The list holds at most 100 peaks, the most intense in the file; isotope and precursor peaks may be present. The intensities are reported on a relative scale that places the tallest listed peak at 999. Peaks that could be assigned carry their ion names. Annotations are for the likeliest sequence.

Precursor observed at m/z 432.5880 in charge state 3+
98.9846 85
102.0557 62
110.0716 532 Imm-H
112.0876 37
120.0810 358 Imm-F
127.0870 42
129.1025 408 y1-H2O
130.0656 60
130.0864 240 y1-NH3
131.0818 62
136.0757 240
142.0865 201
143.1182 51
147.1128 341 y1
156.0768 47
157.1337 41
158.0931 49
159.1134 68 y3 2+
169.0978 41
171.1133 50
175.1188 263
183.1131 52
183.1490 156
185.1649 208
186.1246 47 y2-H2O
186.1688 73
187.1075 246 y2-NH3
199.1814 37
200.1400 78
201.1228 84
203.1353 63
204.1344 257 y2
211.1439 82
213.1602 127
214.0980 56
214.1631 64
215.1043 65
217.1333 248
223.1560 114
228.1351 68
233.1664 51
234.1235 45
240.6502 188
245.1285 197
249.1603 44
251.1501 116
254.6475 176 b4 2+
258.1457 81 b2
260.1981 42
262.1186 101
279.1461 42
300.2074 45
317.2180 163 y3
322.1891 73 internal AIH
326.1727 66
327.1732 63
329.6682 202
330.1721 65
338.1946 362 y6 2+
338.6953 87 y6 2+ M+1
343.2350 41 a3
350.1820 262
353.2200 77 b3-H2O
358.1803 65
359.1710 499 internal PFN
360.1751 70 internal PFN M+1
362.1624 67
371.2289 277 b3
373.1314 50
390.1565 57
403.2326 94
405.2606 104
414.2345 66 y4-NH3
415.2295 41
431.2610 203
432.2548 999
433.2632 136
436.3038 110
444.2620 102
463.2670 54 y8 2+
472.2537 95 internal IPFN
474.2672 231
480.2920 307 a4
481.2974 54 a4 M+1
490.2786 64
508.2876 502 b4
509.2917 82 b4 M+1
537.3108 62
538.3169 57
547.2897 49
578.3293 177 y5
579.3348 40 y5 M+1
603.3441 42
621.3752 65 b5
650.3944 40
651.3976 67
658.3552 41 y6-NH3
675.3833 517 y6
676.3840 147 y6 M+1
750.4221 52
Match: K[Carboxymethyl]AIHIPFNLGK (prob. 0.75)

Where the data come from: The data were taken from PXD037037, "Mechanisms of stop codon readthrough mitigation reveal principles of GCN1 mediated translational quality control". The study's record names Caenorhabditis elegans and Homo sapiens. Protein cleavage by trypsin. The peptide ions were fragmented by HCD; the mass spectrometer was Q Exactive HF.